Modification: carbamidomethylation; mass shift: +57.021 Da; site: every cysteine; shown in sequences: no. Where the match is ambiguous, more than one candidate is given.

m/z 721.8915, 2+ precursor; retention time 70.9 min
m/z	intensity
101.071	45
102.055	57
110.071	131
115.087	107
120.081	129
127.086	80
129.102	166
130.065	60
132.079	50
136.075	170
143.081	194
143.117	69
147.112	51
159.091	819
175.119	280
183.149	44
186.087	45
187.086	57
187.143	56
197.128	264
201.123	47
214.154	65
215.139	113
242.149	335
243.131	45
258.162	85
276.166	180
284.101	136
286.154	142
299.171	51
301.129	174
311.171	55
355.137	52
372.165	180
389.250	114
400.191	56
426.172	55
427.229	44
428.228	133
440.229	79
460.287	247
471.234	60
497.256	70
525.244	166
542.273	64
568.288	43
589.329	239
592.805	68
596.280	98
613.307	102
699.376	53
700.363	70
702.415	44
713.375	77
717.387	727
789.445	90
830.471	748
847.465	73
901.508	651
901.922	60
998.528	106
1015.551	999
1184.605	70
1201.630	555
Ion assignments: 175.119 y(1)+ +R, 276.166 y(2)+ +T, 389.250 y(3)+ +I, 460.287 y(4)+ +A, 589.329 y(5)+ +E, 717.387 y(6)+ +Q, 830.471 y(7)+ +I, 901.508 y(8)+ +A, 1015.551 y(9)+ +N, 1201.630 y(10)+ +W, 143.081 b(2)+ +AA, 242.149 b(3)+ +V, 428.228 b(4)+ +W, 542.273 b(5)+ +N, 613.307 b(6)+ +A, 699.376 y(6)-H2O+, 700.363 y(6)-NH3+, 998.528 y(9)-NH3+, 1184.605 y(10)-NH3+, 592.805 y(10)-NH3++, 525.244 b(5)-NH3+, 596.280 b(6)-NH3+, 115.087 a(2)+, 214.154 a(3)+, 713.375 p-NH3++, 186.087 internal NA, 187.143 internal IT-CO, 197.128 internal IT-H2O, 215.139 internal IT, 286.154 internal VW, 299.171 internal NAI, 301.129 internal WN, 372.165 internal WNA, 427.229 internal NAIQ, 471.234 internal AVWN, 101.071 immonium Q, 102.055 immonium E, 159.091 immonium W
Possible peptides: {"AAVWNAIQEAITR": "very strong"}
Modified residues: none
Monoisotopic mass: 1441.7678 Da
Error: +0.5 ppm
Explained intensity: 81%
Bond coverage: 11 of 12
Species: Moorella thermoacetica
Measured neutral mass: 1441.768 Da
Residues the ladder does not order: none

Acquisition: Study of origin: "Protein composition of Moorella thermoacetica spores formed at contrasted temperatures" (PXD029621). The sample comes from Moorella thermoacetica ATCC 39073. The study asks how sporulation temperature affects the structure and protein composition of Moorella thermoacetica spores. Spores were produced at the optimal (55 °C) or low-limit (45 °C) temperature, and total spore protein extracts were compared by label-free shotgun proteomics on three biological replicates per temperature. Recorded for this sample: strain: ATCC 39073; material: spores; treatment: sporulation at 55 °C; medium: meat liver agar; extract: total spore protein extract. Enzymatic digestion was performed using trypsin. Precursors were fragmented using HCD; instrument: Exactive Plus.